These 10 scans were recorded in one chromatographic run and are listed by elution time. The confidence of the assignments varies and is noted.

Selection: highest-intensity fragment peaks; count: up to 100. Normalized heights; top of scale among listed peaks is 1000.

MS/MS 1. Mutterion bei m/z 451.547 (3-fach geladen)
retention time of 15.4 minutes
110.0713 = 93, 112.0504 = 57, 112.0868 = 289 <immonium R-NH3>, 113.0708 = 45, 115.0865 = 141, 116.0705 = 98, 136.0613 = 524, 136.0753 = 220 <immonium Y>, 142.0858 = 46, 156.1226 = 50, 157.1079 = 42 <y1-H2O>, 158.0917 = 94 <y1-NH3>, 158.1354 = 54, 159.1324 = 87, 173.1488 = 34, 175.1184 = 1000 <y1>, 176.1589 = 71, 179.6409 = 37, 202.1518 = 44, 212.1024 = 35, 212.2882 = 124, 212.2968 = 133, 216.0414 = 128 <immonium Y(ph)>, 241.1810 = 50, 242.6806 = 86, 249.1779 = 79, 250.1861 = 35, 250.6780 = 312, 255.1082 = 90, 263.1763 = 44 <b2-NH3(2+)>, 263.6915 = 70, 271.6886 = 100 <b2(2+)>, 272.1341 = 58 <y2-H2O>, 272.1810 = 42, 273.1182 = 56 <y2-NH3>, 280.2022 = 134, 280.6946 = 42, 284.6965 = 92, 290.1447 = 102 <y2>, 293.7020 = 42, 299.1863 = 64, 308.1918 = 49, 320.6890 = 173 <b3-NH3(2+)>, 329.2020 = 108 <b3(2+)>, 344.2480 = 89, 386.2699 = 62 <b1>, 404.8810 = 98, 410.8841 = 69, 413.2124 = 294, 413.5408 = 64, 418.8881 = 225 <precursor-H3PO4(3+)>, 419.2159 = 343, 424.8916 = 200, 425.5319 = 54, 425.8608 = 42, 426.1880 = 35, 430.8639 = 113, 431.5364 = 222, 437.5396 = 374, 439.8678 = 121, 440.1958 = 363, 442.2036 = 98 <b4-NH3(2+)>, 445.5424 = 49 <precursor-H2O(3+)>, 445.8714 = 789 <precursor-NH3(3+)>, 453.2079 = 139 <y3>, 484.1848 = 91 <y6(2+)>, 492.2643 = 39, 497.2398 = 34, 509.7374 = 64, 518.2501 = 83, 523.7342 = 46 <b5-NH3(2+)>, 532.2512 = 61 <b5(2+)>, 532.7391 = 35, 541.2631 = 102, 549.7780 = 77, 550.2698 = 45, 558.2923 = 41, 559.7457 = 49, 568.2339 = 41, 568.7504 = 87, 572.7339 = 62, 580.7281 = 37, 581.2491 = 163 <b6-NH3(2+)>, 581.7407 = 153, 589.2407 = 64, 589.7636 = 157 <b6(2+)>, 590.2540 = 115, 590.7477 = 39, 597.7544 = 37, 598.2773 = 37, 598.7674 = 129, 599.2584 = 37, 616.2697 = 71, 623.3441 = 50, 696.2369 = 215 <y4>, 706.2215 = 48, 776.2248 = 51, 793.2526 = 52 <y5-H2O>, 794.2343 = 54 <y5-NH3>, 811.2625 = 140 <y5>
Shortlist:
- [TMT6plex]-RRDY[Phospho]YDR: leaning, 80%
- [TMT6plex]-RRDYY[Phospho]DR: doubtful, 15%
These differ only in where the modification sits.

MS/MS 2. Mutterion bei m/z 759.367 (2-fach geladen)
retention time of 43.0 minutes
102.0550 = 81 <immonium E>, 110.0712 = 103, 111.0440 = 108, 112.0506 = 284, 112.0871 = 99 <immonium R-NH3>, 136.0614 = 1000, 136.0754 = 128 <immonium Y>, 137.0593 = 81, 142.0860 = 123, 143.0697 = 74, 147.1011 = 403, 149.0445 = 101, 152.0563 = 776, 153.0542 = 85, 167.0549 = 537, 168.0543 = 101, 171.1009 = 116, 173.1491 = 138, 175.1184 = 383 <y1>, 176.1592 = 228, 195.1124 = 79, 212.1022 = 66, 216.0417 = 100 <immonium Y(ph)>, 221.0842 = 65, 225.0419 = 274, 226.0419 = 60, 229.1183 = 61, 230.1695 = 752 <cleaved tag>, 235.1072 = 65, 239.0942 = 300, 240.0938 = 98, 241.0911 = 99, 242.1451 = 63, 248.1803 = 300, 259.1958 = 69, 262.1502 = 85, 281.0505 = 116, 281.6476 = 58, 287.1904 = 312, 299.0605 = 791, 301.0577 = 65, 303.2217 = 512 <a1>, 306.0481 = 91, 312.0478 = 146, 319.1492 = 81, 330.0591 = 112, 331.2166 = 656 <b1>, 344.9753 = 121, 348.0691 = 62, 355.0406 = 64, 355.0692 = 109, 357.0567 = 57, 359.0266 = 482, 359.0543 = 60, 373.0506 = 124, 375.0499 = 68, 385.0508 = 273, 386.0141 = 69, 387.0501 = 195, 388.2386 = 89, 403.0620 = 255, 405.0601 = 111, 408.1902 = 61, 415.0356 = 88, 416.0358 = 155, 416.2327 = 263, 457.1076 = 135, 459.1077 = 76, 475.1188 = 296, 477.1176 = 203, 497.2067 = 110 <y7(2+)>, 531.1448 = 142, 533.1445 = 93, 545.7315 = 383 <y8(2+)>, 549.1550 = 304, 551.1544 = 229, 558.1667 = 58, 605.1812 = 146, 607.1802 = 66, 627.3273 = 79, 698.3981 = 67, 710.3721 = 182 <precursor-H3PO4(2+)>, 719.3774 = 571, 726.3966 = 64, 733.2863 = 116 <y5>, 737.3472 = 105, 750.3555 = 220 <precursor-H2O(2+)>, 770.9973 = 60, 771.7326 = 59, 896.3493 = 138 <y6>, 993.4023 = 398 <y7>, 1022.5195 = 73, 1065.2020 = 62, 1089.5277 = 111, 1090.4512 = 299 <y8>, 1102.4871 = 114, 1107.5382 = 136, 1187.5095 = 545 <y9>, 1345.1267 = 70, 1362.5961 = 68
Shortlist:
- [TMT6plex]-TPPPYSVY[Phospho]ER: fairly confident, 90%
- [TMT6plex]-TPPPY[Phospho]SVYER: doubtful, 5%
These differ only in where the modification sits.
Bonds covered: 6 of 9

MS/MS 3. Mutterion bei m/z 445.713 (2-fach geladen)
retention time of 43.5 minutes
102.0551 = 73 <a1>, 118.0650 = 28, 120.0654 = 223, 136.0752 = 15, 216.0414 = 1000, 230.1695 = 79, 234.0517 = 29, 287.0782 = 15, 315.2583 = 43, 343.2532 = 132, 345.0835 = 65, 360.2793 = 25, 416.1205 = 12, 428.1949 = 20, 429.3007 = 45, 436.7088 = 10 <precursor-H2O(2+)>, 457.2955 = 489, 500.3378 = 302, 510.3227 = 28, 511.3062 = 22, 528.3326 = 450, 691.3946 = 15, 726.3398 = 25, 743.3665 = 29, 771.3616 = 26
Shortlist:
- [Acetyl]-SAVC[Carbamidomethyl]GGAAR: tentative, 50%
- none of these: tentative, 50%

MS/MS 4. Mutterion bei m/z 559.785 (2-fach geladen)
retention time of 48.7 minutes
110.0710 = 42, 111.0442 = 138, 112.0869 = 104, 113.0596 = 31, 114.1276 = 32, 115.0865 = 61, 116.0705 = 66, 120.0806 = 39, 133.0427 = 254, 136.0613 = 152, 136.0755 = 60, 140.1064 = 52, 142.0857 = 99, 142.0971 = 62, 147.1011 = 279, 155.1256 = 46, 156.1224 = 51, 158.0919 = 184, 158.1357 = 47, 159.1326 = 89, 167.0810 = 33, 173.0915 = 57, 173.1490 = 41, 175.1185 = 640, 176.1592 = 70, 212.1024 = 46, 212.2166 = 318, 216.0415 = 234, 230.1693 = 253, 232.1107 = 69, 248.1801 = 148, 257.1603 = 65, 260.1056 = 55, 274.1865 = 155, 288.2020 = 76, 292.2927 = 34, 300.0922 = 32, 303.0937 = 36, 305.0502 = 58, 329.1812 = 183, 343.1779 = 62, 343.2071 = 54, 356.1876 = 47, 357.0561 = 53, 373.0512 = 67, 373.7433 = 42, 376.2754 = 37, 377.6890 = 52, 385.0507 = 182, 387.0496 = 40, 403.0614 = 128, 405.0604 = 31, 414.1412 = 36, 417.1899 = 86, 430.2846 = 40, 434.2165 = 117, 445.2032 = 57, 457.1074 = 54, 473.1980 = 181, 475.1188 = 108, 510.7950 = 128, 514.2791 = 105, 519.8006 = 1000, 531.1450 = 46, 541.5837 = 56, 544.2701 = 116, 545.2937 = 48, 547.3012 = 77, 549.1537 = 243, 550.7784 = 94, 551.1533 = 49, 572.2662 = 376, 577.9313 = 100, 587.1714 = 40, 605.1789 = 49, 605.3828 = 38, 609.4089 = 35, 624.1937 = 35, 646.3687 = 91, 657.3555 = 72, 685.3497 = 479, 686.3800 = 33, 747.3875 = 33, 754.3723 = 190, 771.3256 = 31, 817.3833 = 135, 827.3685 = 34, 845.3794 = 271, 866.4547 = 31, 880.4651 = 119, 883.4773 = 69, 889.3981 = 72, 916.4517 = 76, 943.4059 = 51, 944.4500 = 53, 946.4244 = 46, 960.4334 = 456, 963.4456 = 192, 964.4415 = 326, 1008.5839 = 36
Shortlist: unidentified

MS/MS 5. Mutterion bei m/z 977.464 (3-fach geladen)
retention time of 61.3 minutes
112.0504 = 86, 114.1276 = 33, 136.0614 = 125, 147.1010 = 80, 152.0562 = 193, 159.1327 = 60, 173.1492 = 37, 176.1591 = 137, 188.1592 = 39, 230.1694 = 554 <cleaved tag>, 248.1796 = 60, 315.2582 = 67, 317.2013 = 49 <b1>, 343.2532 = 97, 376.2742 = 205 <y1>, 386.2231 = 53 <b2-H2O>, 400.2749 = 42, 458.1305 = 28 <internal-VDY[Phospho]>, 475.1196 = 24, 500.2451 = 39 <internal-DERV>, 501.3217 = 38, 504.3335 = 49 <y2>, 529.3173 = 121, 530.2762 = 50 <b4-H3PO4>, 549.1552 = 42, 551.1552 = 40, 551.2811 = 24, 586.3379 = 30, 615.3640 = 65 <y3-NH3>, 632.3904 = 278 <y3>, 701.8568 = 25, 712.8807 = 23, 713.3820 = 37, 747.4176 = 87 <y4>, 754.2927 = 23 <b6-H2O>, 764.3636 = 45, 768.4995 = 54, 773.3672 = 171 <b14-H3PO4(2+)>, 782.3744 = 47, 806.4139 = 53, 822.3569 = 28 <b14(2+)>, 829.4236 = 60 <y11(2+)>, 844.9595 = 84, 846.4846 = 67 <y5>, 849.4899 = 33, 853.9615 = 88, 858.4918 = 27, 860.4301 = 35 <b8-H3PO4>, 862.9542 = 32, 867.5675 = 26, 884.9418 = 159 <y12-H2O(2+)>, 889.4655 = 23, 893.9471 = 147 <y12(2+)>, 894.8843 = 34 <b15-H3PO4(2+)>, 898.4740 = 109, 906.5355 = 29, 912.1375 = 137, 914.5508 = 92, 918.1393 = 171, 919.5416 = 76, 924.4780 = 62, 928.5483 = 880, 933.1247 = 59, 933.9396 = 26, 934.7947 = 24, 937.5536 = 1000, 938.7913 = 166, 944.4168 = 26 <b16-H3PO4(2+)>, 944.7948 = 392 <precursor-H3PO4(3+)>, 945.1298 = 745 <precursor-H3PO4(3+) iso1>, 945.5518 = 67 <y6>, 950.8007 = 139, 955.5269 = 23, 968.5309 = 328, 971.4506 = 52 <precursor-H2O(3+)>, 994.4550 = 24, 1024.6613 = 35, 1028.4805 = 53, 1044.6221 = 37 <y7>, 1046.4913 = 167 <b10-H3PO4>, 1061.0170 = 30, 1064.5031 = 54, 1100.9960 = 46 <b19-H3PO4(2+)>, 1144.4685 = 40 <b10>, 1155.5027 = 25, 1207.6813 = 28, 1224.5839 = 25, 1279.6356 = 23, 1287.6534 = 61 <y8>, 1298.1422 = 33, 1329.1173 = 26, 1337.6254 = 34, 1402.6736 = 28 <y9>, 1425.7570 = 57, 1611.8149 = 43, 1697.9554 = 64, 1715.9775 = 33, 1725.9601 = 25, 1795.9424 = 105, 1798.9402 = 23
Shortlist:
- [TMT6plex]-SSGS[Phospho]GSSVADERVDY[Phospho]VVVDQQK[TMT6plex]: tentative, 45%
- [TMT6plex]-SS[Phospho]GSGSSVADERVDY[Phospho]VVVDQQK[TMT6plex]: doubtful, 30%
- [TMT6plex]-SSGSGS[Phospho]SVADERVDY[Phospho]VVVDQQK[TMT6plex]: doubtful, 10%
- none of these: doubtful, 15%
These differ only in where the modification sits.

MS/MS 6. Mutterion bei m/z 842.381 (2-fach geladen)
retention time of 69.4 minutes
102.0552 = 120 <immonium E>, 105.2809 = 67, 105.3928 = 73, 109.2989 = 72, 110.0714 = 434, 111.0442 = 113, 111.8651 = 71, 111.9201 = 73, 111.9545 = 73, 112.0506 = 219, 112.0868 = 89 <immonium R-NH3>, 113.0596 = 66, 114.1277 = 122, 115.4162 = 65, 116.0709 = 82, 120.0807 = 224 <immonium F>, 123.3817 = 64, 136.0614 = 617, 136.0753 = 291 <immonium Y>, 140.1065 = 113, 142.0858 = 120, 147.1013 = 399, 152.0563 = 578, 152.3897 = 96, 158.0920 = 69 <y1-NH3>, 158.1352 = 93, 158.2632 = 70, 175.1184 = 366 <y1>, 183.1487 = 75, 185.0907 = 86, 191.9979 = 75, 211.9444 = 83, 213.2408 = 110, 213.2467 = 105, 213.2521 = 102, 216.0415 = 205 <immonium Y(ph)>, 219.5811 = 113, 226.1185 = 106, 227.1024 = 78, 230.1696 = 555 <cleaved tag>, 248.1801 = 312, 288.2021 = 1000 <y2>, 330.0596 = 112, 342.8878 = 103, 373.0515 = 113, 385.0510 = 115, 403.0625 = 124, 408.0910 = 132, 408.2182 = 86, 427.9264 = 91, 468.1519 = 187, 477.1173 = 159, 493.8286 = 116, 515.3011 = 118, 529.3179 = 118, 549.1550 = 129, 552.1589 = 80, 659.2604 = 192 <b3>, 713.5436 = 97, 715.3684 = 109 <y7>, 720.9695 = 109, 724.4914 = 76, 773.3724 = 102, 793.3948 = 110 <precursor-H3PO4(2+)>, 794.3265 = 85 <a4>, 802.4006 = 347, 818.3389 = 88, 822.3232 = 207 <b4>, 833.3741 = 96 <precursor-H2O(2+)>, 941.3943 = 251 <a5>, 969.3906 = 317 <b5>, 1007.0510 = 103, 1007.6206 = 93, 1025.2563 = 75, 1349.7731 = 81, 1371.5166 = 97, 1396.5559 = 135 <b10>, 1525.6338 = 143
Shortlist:
- [TMT6plex]-Y[Phospho]GEYFPGTGDLR: leaning, 80%
- [TMT6plex]-YGEY[Phospho]FPGTGDLR: doubtful, 10%
These differ only in where the modification sits.

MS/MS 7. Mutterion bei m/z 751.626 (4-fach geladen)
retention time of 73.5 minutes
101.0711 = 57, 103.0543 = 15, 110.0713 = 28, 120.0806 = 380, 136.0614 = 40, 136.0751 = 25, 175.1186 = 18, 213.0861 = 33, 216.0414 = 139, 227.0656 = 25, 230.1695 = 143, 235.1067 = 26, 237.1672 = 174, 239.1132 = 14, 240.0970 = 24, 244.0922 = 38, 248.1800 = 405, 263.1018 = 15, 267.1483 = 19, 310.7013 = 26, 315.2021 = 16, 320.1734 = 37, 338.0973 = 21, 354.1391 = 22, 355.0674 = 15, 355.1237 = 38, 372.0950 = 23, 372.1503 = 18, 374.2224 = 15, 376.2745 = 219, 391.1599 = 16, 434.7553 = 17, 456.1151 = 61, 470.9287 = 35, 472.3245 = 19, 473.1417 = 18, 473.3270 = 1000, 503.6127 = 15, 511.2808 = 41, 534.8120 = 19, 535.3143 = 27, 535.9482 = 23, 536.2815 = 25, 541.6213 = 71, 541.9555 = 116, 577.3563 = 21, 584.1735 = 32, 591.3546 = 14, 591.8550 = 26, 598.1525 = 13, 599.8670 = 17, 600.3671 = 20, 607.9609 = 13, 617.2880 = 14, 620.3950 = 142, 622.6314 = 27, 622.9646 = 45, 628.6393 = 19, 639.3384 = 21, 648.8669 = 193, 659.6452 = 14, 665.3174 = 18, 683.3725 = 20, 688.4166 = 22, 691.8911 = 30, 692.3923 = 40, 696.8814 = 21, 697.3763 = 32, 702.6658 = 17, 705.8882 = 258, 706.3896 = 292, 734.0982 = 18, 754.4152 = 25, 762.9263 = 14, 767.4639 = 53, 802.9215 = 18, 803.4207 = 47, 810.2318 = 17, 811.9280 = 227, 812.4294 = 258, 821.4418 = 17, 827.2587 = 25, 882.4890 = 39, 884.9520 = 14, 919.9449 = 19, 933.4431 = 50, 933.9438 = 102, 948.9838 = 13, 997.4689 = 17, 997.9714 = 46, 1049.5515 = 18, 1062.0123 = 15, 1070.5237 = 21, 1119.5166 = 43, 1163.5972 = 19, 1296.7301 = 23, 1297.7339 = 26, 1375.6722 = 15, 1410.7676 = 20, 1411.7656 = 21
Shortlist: not identified

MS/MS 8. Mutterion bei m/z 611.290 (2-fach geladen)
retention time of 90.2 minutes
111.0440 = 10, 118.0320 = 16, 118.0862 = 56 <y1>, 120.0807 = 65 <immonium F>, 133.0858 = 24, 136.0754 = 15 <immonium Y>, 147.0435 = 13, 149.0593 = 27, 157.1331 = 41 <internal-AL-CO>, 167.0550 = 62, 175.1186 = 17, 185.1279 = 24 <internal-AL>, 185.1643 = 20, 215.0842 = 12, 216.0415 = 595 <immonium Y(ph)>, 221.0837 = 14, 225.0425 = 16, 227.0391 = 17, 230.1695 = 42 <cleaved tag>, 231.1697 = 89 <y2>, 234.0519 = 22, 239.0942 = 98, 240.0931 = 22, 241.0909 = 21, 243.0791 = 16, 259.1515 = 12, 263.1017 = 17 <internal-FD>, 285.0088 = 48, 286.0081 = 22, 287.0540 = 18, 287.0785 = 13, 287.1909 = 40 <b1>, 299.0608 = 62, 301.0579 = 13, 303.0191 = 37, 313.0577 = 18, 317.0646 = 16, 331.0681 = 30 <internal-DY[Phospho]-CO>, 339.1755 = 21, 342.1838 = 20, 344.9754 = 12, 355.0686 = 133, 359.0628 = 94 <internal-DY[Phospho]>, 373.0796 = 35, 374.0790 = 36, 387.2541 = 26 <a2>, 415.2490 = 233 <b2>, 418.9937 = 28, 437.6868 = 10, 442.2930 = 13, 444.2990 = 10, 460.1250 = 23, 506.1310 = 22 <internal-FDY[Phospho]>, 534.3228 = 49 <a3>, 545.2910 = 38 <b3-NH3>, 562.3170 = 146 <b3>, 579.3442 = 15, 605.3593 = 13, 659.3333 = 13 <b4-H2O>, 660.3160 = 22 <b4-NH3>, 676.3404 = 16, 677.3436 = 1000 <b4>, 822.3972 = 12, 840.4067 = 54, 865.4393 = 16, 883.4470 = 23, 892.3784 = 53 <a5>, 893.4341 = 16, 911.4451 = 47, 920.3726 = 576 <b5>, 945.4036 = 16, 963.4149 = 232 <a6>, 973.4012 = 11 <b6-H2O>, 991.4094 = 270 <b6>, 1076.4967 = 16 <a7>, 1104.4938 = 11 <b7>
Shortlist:
- [TMT6plex]-GQFDY[Phospho]ALV: confident, 99%
Bonds covered: 7 of 7

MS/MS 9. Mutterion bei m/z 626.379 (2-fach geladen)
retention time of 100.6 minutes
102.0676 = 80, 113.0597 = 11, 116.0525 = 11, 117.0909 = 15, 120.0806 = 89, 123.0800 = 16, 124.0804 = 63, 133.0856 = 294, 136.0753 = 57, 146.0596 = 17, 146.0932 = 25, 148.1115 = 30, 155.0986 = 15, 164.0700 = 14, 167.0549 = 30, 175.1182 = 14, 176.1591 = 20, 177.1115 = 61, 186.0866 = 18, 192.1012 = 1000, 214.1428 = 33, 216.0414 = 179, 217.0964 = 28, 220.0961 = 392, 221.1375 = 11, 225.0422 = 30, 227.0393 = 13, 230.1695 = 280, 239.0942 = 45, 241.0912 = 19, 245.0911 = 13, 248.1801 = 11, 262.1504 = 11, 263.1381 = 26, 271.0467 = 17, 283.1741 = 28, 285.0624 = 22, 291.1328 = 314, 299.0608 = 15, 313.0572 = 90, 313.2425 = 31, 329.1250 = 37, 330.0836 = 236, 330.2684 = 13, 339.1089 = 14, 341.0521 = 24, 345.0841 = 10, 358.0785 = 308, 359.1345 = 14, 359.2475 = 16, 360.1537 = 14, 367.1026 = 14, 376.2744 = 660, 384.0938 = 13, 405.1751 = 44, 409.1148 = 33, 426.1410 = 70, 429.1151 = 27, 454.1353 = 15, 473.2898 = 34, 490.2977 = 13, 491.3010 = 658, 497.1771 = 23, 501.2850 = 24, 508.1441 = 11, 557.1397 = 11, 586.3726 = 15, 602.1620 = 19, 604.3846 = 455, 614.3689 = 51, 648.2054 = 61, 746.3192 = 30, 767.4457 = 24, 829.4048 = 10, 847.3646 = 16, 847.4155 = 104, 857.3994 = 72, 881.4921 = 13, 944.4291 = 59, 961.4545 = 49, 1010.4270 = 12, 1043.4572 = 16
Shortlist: no confident match

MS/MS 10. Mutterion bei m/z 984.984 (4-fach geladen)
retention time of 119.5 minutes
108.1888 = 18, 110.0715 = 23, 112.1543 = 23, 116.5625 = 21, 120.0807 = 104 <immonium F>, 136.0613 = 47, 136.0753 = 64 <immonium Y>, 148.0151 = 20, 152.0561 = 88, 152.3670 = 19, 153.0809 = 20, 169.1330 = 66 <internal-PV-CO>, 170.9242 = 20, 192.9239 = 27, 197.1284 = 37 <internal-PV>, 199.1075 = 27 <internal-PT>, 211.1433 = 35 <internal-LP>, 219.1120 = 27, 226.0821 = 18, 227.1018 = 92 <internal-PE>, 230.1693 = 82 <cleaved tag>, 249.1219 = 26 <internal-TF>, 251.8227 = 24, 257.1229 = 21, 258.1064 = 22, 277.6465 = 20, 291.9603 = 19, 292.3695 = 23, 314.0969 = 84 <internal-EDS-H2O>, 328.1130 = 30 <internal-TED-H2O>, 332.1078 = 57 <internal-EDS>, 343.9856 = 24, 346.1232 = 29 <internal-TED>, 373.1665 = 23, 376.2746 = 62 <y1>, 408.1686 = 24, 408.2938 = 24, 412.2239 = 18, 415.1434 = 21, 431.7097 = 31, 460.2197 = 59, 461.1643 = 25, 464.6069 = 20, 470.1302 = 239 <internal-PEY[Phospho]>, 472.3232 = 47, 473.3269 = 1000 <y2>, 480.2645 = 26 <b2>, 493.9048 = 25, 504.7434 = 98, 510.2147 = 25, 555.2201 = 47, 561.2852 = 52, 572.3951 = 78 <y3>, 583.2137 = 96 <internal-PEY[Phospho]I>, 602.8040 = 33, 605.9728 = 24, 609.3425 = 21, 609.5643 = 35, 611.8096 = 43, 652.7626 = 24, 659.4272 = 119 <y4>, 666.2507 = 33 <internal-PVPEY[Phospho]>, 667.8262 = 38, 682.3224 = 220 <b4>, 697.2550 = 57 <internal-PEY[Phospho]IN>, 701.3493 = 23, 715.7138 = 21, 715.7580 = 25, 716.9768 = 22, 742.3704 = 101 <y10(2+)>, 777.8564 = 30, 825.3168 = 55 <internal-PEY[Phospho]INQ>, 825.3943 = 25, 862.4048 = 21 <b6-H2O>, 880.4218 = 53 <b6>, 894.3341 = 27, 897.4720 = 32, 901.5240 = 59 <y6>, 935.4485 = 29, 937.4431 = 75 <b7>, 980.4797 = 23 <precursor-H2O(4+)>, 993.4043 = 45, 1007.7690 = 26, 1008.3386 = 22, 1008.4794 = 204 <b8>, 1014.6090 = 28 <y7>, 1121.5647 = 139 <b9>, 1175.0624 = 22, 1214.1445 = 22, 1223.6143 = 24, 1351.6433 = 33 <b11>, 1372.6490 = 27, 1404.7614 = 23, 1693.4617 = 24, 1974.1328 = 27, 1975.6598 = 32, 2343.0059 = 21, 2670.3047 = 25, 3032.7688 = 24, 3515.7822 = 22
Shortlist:
- [TMT6plex]-YSSDPTGALTEDSIDDTFLPVPEY[Phospho]INQSVPK[TMT6plex]: fairly confident, 90%
Bonds covered: 14 of 30

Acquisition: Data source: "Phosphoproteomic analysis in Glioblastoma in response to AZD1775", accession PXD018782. The origin of the sample is Homo sapiens. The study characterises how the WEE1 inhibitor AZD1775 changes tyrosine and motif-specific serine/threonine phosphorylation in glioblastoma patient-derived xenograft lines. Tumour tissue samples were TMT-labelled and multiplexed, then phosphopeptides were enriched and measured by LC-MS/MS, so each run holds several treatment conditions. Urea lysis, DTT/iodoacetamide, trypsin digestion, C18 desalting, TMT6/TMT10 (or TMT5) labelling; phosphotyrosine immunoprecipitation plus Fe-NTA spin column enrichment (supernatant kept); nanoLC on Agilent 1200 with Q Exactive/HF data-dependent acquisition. Experimental condition: strain: patient-derived xenograft line GBM12; material: glioblastoma xenograft tumour tissue; health: glioblastoma; method: TMT5plex labelling. Proteolysis was carried out with trypsin. The peptide ions were fragmented by HCD.